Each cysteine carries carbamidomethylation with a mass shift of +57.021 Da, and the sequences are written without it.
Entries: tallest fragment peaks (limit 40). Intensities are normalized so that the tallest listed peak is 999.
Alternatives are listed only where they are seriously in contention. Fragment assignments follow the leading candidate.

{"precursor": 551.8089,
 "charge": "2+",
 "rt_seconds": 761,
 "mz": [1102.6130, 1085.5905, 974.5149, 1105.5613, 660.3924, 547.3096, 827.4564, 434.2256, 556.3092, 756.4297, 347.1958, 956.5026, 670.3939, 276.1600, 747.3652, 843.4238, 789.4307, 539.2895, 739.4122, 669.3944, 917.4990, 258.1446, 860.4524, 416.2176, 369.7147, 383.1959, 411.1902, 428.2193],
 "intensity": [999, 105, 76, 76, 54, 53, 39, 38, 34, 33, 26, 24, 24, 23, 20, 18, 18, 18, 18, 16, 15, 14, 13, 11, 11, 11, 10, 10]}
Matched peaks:
y2-H2O 258.1446
y2 276.1600
y3 347.1958
b7-H2O++ 369.7147
y4-H2O 416.2176
y4 434.2256
b5-NH3 539.2895
y5 547.3096
b5 556.3092
y6 660.3924
b6 669.3944
b7-NH3 739.4122
b7 756.4297
y7 789.4307
b8 827.4564
y8 917.4990
b9 956.5026
y9 974.5149
precursor 1102.6130
Peptide: KGQEILSAEK
Confidence: 99%
Modifications: none | Theoretical neutral mass: 1101.6030 Da | Precursor mass error: +0.2 ppm | Matched intensity: 84% | Precursor neutral mass: 1101.603 Da | Residues whose order the peaks leave open: none

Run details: The sample analysed here came from Brucella abortus. Proteolytic enzyme: trypsin. Run on timsTOF Pro.